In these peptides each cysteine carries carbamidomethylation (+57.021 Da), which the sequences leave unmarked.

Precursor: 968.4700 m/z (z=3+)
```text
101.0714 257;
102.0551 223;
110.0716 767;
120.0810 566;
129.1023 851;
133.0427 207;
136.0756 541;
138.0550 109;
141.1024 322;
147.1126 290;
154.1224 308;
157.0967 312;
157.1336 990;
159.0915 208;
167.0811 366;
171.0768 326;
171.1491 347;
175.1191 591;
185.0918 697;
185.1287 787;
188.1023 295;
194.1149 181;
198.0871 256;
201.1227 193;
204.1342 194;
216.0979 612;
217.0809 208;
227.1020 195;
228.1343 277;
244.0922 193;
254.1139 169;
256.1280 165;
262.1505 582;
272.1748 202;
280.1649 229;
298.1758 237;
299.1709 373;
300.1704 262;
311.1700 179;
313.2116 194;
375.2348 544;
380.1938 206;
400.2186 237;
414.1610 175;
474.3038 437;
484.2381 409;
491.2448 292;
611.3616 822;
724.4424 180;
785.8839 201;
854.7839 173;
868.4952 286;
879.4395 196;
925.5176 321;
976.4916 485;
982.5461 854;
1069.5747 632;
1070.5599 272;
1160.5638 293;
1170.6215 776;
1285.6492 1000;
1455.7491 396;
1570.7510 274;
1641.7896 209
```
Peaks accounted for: 175.1191: y1 +R; 262.1505: y2 +S; 375.2348: y3 +I; 474.3038: y4 +V; 611.3616: y5 +H; 724.4424: y6 +I; 868.4952: y8 +GS; 925.5176: y9 +G; 982.5461: y10 +G; 1069.5747: y11 +S; 1170.6215: y12 +T; 1285.6492: y13 +D; 1455.7491: y15 +GI; 785.8839: y16²⁺ +D; 185.1287: b2 +AL; 299.1709: b3 +N; 400.2186: b4 +T; 484.2381: b5-NH3; 157.1336: a2; 157.0967: internal SP-CO; 167.0811: internal SP-H2O; 185.0918: internal SP; 188.1023: internal NT-CO; 198.0871: internal NT-H2O; 201.1227: internal SL; 216.0979: internal NT; 217.0809: internal TD; 228.1343: internal LN; 244.0922: internal ADG; 280.1649: internal PSL-H2O; 298.1758: internal PSL; 110.0716: immonium H
Potential peptides:
  ALNTTDSSSSPSLADGIDTSGGGSIHVISR at M+1, probability 0.85
Bond coverage: 17 of 29
Protein's organism: Homo sapiens
Observed mass: 2902.388 Da (M+1 peak)

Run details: Sample species: Homo sapiens. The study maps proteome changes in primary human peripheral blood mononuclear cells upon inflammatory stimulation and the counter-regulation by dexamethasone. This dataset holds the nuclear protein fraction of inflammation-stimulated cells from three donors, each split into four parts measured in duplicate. Sample details: material: peripheral blood mononuclear cells; treatment: inflammatory stimulation; extract: nuclear proteins; method: Q Exactive LC-MS/MS. Peptides were generated by digestion with trypsin. How were the ions fragmented? By HCD.